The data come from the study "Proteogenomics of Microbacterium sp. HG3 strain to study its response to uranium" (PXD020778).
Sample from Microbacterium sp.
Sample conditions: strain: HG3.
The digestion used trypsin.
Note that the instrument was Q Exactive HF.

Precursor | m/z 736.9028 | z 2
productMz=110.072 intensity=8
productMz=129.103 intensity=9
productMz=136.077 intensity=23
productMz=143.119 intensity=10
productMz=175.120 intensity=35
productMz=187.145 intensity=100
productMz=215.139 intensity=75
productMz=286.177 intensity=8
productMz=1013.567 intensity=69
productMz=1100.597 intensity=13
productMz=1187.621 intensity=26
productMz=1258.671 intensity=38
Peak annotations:
175.12	y1
1013.57	y9
1100.60	y10
1187.62	y11
1258.67	y12
215.14	b2
286.18	b3
187.15	a2
Sequence: TLASSPDVLSLVDR, highly likely, 90%
Formula: C63H109N17O23
Precursor mass error: +1.9 ppm
Matched intensity: 88%
Bonds covered: 5 of 13
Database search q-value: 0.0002
Residues the ladder does not order: T1-L2, P6-D13